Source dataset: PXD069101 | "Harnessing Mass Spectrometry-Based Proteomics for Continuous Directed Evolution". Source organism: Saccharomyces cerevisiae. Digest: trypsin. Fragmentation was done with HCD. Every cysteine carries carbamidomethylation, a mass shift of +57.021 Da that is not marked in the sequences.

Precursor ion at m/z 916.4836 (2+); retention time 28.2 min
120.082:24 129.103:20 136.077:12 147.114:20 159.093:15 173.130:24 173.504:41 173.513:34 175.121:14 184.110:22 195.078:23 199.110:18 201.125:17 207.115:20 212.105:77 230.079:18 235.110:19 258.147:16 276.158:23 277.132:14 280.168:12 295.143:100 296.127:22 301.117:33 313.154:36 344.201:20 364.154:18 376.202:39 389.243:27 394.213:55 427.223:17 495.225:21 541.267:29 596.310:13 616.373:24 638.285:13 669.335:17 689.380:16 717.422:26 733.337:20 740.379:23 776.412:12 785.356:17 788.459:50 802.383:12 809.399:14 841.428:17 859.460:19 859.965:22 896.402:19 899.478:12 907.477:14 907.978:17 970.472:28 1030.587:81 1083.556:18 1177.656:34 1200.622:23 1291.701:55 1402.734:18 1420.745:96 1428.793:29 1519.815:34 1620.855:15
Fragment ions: 147.114 (y1), 276.158 (y2), 389.243 (y3), 616.373 (y5), 717.422 (y6), 788.459 (y7), 1030.587 (y9), 1177.656 (y10), 1291.701 (y11), 1420.745 (y12), 1519.815 (y13), 1620.855 (y14), 859.460 (y15^2), 212.105 (b2), 313.154 (b3), 541.267 (b5), 802.383 (b7), 129.103 (y1-H2O), 258.147 (y2-H2O), 1402.734 (y12-H2O), 195.078 (b2-NH3), 295.143 (b3-H2O), 296.127 (b3-NH3), 394.213 (b4-H2O), 638.285 (b6-NH3), 785.356 (b7-NH3), 184.110 (a2), 907.477 (precursor-H2O^2), 907.978 (precursor-NH3^2), 173.130 (int TV-CO), 199.110 (int PT), 201.125 (int TV), 427.223 (int PTVE), 120.082 (Imm-F), 859.965 (y15^2 M+1)
Best hit: NPTVENFIEATNLLEK
Confidence: 0.99
Modifications: none
Monoisotopic mass: 1830.9363 Da
Mass error: +8.9 ppm
Explained intensity: 65%
Protein match: Mitochondrial import receptor subunit TOM70 (TOM70, P07213)
Organism: Saccharomyces cerevisiae
Observed mass: 1830.953 Da